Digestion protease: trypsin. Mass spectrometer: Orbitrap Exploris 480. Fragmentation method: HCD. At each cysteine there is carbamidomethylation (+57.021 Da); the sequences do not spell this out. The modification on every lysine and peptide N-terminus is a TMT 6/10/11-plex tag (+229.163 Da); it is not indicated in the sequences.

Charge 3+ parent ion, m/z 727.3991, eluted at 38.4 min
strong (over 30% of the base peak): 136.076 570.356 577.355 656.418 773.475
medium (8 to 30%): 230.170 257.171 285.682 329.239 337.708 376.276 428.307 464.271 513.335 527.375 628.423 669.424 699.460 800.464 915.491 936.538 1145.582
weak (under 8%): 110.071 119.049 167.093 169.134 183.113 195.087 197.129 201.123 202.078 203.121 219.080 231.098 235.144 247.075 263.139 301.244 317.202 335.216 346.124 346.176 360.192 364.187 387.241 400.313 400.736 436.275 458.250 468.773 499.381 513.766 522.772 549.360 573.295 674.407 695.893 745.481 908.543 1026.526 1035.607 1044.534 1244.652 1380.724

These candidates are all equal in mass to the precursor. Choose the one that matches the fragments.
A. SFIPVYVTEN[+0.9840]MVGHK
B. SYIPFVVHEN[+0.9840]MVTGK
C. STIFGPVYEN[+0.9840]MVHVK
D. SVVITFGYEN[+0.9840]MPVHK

Answer: A (SFIPVYVTEN[+0.9840]MVGHK).

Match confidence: 0.99
Annotation: 110.071 (imm. H), 136.076 (imm. Y), 167.093 (GH-CO internal), 169.134 (PV-CO internal), 183.113 (VT-H2O internal), 195.087 (GH internal), 197.129 (PV internal), 201.123 (VT internal), 219.080 (N[+0.9840]M-CO internal), 230.170 (cleaved tag), 231.098 (TE internal), 235.144 (VY-CO internal), 247.075 (N[+0.9840]M internal), 257.171 (y2++), 263.139 (VY internal), 285.682 (y3++), 317.202 (b1), 335.216 (y4++), 346.124 (TEN[+0.9840] internal), 346.176 (YVT-H2O internal), 360.192 (PVY internal), 364.187 (YVT internal), 376.276 (y1), 400.736 (y5++), 436.275 (a2), 458.250 (y6++), 464.271 (b2), 513.335 (y2), 513.766 (y7-H2O++), 522.772 (y7++), 549.360 (a3), 570.356 (y3), 573.295 (y8++), 577.355 (b3), 669.424 (y4), 674.407 (b4), 745.481 (a5), 773.475 (b5), 800.464 (y5), 908.543 (a6), 915.491 (y6), 936.538 (b6), 1026.526 (y7-H2O), 1035.607 (b7), 1044.534 (y7), 1145.582 (y8), 1244.652 (y9), 1380.724 (b10)